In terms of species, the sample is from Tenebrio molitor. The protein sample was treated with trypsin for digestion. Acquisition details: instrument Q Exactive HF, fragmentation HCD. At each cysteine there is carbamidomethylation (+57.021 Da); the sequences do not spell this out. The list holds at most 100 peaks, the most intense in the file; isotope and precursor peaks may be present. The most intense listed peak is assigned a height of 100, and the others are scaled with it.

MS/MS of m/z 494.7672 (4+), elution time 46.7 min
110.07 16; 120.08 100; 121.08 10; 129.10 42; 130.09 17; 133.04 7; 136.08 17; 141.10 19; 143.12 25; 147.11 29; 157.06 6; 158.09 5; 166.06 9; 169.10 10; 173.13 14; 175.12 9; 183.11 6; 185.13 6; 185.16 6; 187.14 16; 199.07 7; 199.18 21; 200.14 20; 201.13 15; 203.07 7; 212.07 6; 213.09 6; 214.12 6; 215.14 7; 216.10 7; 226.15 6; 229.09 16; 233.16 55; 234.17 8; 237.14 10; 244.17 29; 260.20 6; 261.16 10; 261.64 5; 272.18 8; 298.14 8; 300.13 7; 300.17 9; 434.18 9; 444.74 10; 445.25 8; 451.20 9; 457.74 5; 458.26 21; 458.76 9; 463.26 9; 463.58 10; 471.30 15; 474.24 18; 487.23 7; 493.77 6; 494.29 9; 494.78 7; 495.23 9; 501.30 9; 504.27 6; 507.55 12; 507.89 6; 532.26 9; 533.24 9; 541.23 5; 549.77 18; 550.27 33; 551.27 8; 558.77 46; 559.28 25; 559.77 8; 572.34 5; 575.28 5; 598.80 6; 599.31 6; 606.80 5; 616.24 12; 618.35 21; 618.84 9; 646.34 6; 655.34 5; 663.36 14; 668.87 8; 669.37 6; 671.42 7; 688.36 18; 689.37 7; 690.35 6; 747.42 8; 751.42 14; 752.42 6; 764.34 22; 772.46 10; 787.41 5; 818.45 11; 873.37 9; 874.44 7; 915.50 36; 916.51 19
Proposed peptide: QHGQVLVNNAPAEFPARK
P(correct): 90%
Elemental formula: C87H138N28O25
Theoretical neutral mass: 1975.0388 Da
Intensity explained: 35%
Cleavages seen: 8 of 17
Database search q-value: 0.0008
Source protein: Apolipophorin (GEV33_014302, A0A8J6LD42)
Precursor neutral mass: 1975.040 Da
Peak annotations: 110.07 is H immonium | 120.08 is F immonium | 121.08 is F immonium isotope | 129.10 is y1-H2O | 130.09 is y1-NH3 | 147.11 is y1 | 298.14 is int PAE | 300.13 is int NNA | 434.18 is b4-NH3 | 451.20 is b4 | 458.26 is y8++ | 458.76 is y8++ isotope | 471.30 is y4 | 532.26 is b5-H2O | 533.24 is b5-NH3 | 550.27 is b5 | 551.27 is b5 isotope | 599.31 is y11-NH3++ | 646.34 is b6-NH3 | 663.36 is b6 | 747.42 is y6 | 818.45 is y7 | 915.50 is y8 | 916.51 is y8 isotope